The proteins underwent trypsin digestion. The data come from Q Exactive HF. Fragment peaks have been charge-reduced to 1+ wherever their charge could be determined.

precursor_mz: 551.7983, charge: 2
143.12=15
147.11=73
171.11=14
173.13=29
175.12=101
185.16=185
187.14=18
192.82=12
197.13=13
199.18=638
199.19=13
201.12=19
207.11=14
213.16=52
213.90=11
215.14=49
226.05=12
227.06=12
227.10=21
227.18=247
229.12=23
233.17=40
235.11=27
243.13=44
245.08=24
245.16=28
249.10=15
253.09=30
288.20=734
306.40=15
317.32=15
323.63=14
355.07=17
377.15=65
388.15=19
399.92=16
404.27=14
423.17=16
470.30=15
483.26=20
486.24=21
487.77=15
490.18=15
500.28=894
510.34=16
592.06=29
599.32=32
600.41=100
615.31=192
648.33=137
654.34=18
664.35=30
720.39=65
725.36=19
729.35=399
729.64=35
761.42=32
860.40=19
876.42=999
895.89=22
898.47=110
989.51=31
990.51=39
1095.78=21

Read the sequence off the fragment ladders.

Taking the precursor at m/z 551.7983 with its charge of 2+, we get a neutral mass of 1101.582 Da.

In the y series, reading runs from the C-terminus and begins at water plus a proton (19.018):
y1 175.12: +156.10 = R
y2 288.20: +113.08 = L/I
y4 500.28: +212.08 = possibly D + P
y5 615.31: +115.03 = D
y6 729.35: +114.04 = N
y7 876.42: +147.07 = F
y8 989.51: +113.09 = L/I
How far from the last y ion to MH+? 113.08 = L/I

So far the sequence reads LLFND[212.08]LR, with masses in place of the unread parts. Read L as L or I.

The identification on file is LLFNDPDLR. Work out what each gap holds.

PD accounts for the 212.08 gap (calc. 212.080).
Whole peptide: calculated 1101.582 Da, measured 1101.582.

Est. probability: 99%
Explained peaks: 175.12 y1; 288.20 y2; 500.28 y4; 615.31 y5; 729.35 y6; 876.42 y7; 989.51 y8; 227.18 b2; 483.26 y4-17; 199.18 a2; 201.12 internal-DL-28; 229.12 internal-DL; 377.15 internal-FND; 990.51 y8 isotope